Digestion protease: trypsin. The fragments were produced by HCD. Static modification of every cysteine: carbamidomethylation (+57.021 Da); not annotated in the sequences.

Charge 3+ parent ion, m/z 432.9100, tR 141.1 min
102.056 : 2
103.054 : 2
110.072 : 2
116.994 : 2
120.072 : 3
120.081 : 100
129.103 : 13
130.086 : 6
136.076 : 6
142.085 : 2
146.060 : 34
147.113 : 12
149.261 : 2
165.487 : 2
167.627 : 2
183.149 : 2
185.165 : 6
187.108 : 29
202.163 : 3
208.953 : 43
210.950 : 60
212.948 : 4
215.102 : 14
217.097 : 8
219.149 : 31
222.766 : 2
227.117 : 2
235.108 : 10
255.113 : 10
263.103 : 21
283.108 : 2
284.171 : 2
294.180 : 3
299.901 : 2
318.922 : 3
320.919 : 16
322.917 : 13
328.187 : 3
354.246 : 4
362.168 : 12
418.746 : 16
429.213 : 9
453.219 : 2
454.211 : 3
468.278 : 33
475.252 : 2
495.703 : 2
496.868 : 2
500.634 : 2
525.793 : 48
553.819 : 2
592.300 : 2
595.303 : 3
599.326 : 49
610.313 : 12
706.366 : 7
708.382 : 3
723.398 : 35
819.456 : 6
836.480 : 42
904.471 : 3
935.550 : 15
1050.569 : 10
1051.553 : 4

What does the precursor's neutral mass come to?
The expression (m/z − 1.00728) × 3 evaluates to 1295.708 Da.

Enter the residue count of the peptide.
Its length is 10 residues.

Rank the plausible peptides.
- VFDVIIRCFK, confident

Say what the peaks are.
120.081 (F immonium), 129.103 (y1-H2O), 130.086 (y1-NH3), 147.113 (y1), 187.108 (int. DV-CO), 215.102 (int. DV), 219.149 (a2), 235.108 (int. FD-CO), 263.103 (int. FD), 294.180 (y2), 328.187 (int. DVI), 362.168 (b3), 418.746 (y6 2+), 454.211 (y3), 468.278 (y7 2+), 475.252 (int. FDVI), 525.793 (y8 2+), 592.300 (y4-H2O), 599.326 (y9 2+), 610.313 (y4), 706.366 (y5-NH3), 723.398 (y5), 819.456 (y6-NH3), 836.480 (y6), 935.550 (y7), 1050.569 (y8)